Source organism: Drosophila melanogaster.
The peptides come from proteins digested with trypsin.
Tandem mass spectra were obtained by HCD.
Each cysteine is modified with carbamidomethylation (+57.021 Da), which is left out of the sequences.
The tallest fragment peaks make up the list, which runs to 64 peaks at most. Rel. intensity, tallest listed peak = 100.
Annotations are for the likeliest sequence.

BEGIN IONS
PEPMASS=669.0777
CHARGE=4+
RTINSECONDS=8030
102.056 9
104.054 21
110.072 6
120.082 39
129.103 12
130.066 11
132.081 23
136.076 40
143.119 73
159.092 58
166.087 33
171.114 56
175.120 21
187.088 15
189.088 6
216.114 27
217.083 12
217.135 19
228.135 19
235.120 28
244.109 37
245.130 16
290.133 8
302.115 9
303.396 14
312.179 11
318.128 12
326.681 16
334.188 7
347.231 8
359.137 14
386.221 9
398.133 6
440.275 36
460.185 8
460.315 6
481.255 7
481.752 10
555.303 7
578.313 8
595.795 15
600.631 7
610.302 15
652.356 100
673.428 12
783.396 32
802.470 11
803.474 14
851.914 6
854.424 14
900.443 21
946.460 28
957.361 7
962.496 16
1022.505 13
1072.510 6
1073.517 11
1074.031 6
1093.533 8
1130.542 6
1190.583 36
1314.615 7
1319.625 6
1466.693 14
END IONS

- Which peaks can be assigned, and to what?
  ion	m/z
y_1 +R	175.120
y_2 +H	312.179
y_3 +K	440.275
y_4 +D	555.303
y_5 +P	652.356
y_5(2+)	326.681
y_6 +M	783.396
y_7 +Y	946.460
y_8 +F	1093.533
y_9 +P	1190.583
y_9(2+)	595.795
y_10 +E	1319.625
y_11 +F	1466.693
y_13(2+) +HV	851.914
y_14(2+) +P	900.443
y_14(3+)	600.631
y_16(2+) +PF	1022.505
y_18(2+) +DT	1130.542
b_2 +VA	171.114
b_3 +G	228.135
a_2	143.119
internal DT-CO	189.088
internal GW-CO	216.114
internal DT	217.083
internal PF-CO	217.135
internal PH	235.120
internal GW	244.109
internal PF	245.130
internal WD	302.115
internal PHV	334.188
internal GWD	359.137
internal GWDT	460.185
internal FPHV	481.255
internal PFPHV	578.313
internal PHVFE	610.302
imm(E)	102.056
imm(M)	104.054
imm(H)	110.072
imm(F)	120.082
imm(Y)	136.076
imm(W)	159.092

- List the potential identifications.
  VAGWDTPFPHVFEPFYMPDKHR 99%

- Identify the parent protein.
  2-oxoisovalerate dehydrogenase subunit beta, mitochondrial (CG17691-RE, H0RNB9), residues 359 to 380; number of other genes with the same peptide: 1.

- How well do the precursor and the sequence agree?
  Theoretical m/z = 669.0731, thus error = +6.8 ppm.